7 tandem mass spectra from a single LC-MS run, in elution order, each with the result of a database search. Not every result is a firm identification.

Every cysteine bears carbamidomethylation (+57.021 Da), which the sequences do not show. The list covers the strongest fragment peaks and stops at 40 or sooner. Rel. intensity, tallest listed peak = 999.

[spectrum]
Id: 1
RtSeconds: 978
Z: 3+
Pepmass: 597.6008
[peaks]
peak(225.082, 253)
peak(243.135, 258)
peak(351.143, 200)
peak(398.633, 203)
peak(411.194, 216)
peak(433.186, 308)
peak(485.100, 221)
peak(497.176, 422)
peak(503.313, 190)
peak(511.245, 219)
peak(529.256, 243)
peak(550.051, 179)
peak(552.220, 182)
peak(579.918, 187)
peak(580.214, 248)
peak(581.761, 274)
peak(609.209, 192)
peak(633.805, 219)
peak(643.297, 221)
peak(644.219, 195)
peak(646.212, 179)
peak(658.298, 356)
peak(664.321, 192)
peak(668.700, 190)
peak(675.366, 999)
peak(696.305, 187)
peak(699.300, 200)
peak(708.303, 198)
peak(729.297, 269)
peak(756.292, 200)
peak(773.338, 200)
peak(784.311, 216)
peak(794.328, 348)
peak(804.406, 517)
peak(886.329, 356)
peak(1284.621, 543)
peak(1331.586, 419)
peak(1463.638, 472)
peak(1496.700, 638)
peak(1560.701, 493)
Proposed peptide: TEPDHM(+15.99)M(+15.99)LEGDDKLK
Posterior probability: 90%
Competing matches: none found
Explained peaks:
675.366 → y6+
1496.700 → y13-CH4SO+
1284.621 → y11-CH4SO+
804.406 → y7+
1560.701 → y13+
1463.638 → y12+
497.176 → internal PDHM(+15.99)
1331.586 → y11-NH3+
503.313 → y4+

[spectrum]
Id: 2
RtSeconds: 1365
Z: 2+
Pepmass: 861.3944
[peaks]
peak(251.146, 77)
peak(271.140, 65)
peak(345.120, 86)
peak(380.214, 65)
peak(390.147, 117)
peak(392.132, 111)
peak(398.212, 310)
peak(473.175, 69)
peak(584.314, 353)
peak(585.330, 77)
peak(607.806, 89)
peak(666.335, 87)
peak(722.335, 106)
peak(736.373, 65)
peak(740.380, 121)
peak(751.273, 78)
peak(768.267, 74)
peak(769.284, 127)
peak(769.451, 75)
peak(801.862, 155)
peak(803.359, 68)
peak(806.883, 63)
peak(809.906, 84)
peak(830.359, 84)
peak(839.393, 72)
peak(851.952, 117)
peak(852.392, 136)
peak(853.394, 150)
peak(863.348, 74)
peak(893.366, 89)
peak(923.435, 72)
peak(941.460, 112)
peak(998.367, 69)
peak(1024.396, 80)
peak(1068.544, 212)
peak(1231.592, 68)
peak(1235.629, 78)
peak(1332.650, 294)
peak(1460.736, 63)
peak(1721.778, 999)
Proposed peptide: TCQTYDANLASVHNK
Posterior probability: 99%
Competing matches: none found
Explained peaks:
584.314 → y5+
398.212 → y3+
1332.650 → y12+
1068.544 → y10+
801.862 → y14-H2O++
852.392 → prec-H2O++
769.284 → b6+
390.147 → b3+
722.335 → y13-NH3++
751.273 → b6-H2O+
473.175 → b4-H2O+
1231.592 → y11+
1460.736 → y13+

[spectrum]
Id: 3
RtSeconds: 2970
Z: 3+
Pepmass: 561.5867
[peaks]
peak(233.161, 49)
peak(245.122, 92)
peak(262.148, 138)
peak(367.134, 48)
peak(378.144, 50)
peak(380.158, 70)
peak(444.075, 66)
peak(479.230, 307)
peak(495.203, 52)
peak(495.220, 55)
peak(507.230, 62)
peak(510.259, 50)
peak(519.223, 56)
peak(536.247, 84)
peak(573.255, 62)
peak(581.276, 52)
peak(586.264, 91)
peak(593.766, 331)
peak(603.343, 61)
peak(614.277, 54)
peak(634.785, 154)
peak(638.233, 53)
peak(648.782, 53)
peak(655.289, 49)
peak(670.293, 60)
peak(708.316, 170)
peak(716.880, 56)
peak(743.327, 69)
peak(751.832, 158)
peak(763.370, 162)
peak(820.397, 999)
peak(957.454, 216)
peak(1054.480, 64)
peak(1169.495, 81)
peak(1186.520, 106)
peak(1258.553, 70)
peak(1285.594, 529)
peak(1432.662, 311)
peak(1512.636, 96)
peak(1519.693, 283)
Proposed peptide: YSFVDNHGCLLDSR
Posterior probability: 99%
Competing matches: none found
Explained peaks:
820.397 → y7+
1285.594 → y11+
593.766 → y10++
1432.662 → y12+
479.230 → y8++
1519.693 → y13+
957.454 → y8+
708.316 → y12-NH3++
763.370 → y6+
751.832 → y13-NH3++
634.785 → y11-NH3++
262.148 → y2+
1186.520 → y10+
245.122 → y2-NH3+
536.247 → y9++
1169.495 → y10-NH3+
380.158 → b3-H2O+
1054.480 → y9-NH3+
603.343 → y5+
367.134 → internal DNH

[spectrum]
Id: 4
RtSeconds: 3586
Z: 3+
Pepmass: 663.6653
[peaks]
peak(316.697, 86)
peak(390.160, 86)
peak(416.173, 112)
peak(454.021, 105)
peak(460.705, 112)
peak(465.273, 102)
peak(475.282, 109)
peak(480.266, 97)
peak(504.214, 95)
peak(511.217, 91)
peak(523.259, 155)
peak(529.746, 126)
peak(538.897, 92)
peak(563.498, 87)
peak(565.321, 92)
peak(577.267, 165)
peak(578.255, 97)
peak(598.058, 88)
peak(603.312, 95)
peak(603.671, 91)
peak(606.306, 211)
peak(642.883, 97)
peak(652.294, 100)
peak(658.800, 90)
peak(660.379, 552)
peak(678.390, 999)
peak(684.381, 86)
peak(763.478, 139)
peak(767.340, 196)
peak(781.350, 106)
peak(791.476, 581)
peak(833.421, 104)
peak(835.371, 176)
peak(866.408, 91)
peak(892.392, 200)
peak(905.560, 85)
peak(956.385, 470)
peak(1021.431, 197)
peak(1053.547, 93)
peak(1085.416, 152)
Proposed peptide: VNHITLILEGNDM(+15.99)SFNR
Posterior probability: 90%
Competing matches: none found
Explained peaks:
678.390 → b6+
791.476 → b7+
660.379 → b6-H2O+
956.385 → y8+
1021.431 → y9-CH4SO+
523.259 → y4+
763.478 → a7+

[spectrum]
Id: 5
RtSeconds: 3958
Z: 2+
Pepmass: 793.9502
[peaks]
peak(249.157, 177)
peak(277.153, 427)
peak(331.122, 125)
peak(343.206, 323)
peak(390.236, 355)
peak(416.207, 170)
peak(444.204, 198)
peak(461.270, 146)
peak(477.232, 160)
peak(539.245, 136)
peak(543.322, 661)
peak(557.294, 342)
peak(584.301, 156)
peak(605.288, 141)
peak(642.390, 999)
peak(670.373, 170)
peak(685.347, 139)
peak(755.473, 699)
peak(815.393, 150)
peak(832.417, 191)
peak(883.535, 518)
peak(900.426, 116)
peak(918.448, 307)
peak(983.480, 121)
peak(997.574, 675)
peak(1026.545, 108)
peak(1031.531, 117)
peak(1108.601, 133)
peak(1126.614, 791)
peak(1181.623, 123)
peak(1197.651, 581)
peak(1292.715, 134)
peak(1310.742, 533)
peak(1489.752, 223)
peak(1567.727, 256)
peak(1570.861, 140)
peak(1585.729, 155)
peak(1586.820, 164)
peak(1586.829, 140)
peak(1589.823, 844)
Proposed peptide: LYLAENQIVTVAPR
Posterior probability: 99%
Competing matches: none found
Explained peaks:
642.390 → y6+
1126.614 → y10+
755.473 → y7+
997.574 → y9+
543.322 → y5+
1197.651 → y11+
1310.742 → y12+
883.535 → y8+
277.153 → b2+
390.236 → b3+
343.206 → y3+
832.417 → b7+
249.157 → a2+
477.232 → internal YLAE
815.393 → b7-NH3+
461.270 → b4+
1292.715 → y12-H2O+
1108.601 → y10-H2O+

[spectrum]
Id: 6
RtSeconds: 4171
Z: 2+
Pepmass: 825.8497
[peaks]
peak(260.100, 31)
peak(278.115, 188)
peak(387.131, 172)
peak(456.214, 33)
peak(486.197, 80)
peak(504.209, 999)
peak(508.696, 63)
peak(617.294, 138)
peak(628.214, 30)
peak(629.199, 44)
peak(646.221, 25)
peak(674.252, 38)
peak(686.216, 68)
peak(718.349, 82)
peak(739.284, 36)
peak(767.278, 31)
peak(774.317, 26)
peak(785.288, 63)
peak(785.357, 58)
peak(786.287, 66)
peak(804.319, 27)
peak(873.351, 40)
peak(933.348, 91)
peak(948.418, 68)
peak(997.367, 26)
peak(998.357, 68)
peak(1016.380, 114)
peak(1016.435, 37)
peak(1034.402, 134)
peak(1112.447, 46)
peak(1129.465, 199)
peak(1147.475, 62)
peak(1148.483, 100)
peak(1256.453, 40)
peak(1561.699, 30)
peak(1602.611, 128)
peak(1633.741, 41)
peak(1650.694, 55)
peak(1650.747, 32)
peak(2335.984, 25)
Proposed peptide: QQCNDGVMTLPECV
Posterior probability: 90%
Competing matches: none found
Explained peaks:
504.209 → y4+
1129.465 → b10-H2O+
278.115 → y2+
387.131 → internal PEC
617.294 → y5+
1034.402 → b9+
1016.380 → b9-H2O+
933.348 → b8+
718.349 → y6+
486.197 → y4-H2O+
686.216 → b6-NH3+
785.288 → b7-NH3+
1147.475 → b10+
629.199 → b5-NH3+
628.214 → b5-H2O+
646.221 → b5+

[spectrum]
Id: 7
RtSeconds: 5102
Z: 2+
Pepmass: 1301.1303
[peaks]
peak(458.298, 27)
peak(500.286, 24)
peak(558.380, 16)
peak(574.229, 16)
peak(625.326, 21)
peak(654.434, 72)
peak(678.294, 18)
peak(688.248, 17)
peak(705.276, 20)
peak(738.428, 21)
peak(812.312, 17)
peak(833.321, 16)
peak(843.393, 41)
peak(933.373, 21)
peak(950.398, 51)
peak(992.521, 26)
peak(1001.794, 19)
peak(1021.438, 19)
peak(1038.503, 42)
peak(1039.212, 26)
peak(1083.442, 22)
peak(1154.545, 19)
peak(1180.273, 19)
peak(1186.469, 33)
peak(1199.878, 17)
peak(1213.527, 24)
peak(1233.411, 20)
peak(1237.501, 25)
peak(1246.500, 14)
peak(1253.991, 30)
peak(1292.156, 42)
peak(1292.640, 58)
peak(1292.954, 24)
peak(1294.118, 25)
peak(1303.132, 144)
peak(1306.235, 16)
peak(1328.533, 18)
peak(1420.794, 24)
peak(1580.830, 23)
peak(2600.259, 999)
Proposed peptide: GSTCVSMQVACFYNIQTPVIVAR
Posterior probability: 60%
Competing matches: something else (confidence 40%)
Explained peaks:
654.434 → y6+
1292.640 → prec-NH3++
950.398 → b9+
1420.794 → y12+
1580.830 → y13+
933.373 → b9-NH3+
705.276 → b7-H2O+
1021.438 → b10+
1328.533 → b12+
574.229 → b6-H2O+
833.321 → b8-H2O+

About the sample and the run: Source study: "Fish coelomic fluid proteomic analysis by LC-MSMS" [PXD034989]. Whole fluids stacked on NuPAGE gel and in-gel trypsin digested; HPLC fractions digested in solution. nanoLC on Aurora C18 column with 120 min (fluids) or 40 min (fractions) gradient, timsTOF Pro PASEF DDA. The digestion used trypsin. MS instrument: timsTOF Pro.